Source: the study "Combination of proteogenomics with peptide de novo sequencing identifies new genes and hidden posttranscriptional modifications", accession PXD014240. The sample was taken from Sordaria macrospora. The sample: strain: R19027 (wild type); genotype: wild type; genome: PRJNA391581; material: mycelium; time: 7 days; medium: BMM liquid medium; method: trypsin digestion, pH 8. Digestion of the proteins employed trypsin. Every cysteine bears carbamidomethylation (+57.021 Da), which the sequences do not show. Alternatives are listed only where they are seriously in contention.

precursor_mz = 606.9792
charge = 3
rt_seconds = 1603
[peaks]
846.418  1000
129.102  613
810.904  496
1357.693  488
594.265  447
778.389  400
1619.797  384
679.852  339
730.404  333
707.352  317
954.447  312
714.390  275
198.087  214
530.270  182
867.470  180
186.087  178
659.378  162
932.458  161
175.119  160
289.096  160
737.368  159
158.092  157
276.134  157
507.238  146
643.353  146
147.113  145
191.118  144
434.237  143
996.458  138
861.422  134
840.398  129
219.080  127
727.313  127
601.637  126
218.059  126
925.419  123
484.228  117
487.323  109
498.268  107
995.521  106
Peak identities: 175.119 y_1 +R; 1357.693 y_11; 1619.797 y_13 +FD; 158.092 y_1-NH3
Assignment: KAFDGVWRETTPQQR
Probability: 60%
Other contenders: anything else (40%)
Measured neutral mass: 1817.916 Da
Probable co-eluting peptide: GCAM[Oxidation]ALSGM[Oxidation]GAR (2+, m/z 607.26): 218.059 b_2; 289.096 b_3; 507.238 y_5; 594.265 y_6; 707.352 y_7; 778.389 y_8; 925.419 y_9; 996.458 y_10